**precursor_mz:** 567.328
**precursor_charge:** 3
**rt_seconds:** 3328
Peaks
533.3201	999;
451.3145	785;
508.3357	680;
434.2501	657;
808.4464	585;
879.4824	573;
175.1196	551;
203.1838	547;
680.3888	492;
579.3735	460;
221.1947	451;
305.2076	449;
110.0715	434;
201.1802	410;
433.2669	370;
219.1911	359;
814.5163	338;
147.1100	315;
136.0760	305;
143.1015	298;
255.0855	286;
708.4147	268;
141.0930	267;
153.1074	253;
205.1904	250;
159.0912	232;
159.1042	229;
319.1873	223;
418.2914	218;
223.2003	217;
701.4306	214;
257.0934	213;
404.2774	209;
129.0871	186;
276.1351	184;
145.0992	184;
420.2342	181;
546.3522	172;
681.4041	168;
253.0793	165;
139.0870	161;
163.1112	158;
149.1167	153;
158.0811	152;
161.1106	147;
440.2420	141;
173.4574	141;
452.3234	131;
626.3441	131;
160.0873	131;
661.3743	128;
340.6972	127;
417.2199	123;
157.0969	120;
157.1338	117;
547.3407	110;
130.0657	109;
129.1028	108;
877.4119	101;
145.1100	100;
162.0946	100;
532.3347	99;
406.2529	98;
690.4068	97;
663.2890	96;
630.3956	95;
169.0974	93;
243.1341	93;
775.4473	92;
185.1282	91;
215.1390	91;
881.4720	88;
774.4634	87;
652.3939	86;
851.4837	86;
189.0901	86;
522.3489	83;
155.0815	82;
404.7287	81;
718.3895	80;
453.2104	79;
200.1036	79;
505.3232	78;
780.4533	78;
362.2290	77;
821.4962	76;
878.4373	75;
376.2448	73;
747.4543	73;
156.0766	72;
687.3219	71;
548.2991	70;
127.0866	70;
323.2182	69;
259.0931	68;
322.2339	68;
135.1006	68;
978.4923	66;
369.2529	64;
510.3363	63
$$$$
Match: [iTRAQ8plex]-EVFQALEAGK[iTRAQ8plex] [99%]
Mods: an iTRAQ 8-plex tag on the N-terminus and an iTRAQ 8-plex tag on K10
Monoisotopic mass: 1698.9766 Da
Intensity explained: 30%
Bond coverage: 9 of 9
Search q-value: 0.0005
Residues the ladder does not order: none
Fragment matches: b1 434.2501, y1 451.3145, a2 505.3232, y2 508.3357, b2 533.3201, y3 579.3735, a3 652.3939, b3 680.3888, y4-H2O 690.4068, y4 708.4147, a4 780.4533, b4 808.4464, y5 821.4962, a5 851.4837, b5 879.4824

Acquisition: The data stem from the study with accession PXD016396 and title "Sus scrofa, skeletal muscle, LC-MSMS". Species: Sus scrofa domesticus. Enzyme used for proteolysis: trypsin. Instrument: Orbitrap Fusion (fragmentation by HCD).